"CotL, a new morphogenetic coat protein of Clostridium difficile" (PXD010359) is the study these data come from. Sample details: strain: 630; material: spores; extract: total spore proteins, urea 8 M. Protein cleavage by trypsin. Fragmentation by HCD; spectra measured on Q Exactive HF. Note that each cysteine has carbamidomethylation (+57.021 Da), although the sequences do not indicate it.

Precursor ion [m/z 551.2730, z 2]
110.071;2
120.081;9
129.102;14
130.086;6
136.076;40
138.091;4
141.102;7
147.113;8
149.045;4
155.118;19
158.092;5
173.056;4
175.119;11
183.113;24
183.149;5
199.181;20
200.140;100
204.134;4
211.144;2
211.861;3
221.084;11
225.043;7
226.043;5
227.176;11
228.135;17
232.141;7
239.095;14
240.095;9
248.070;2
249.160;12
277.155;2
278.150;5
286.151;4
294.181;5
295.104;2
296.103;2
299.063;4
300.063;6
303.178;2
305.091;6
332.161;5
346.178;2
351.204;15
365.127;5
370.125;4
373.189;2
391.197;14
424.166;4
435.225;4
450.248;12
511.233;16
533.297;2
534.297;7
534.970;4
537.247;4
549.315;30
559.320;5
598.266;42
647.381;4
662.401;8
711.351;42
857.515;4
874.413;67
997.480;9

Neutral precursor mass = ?
A neutral mass of 1100.531 Da follows from (m/z − 1.00728) × 2.

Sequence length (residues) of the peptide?
9 amino acid residues.

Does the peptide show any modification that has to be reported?
No.

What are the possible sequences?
{"NLYLSCGFK": "99%"}

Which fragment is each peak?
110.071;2 n/a
120.081;9 imm F
129.102;14 y1-H2O
130.086;6 y1-NH3
136.076;40 imm Y
138.091;4 n/a
141.102;7 n/a
147.113;8 y1
149.045;4 n/a
155.118;19 n/a
158.092;5 n/a
173.056;4 n/a
175.119;11 n/a
183.113;24 n/a
183.149;5 n/a
199.181;20 n/a
200.140;100 a2
204.134;4 n/a
211.144;2 n/a
211.861;3 n/a
221.084;11 n/a
225.043;7 n/a
226.043;5 n/a
227.176;11 n/a
228.135;17 b2
232.141;7 n/a
239.095;14 n/a
240.095;9 n/a
248.070;2 internal SC
249.160;12 n/a
277.155;2 y2-NH3
278.150;5 n/a
286.151;4 n/a
294.181;5 y2
295.104;2 n/a
296.103;2 n/a
299.063;4 n/a
300.063;6 n/a
303.178;2 n/a
305.091;6 internal SCG
332.161;5 n/a
346.178;2 n/a
351.204;15 y3
365.127;5 internal CGF
370.125;4 n/a
373.189;2 b3-H2O
391.197;14 b3
424.166;4 n/a
435.225;4 n/a
450.248;12 n/a
511.233;16 y4
533.297;2 n/a
534.297;7 n/a
534.970;4 n/a
537.247;4 n/a
549.315;30 n/a
559.320;5 n/a
598.266;42 y5
647.381;4 n/a
662.401;8 n/a
711.351;42 y6
857.515;4 n/a
874.413;67 y7
997.480;9 n/a

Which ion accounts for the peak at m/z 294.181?
m/z: 294.181 | Ion: y2 | Description: the last 2 residues (FK), charge 1+

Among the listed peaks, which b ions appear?
b2 and b3.

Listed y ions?
y1, y2, y3, y4, y5, y6 and y7.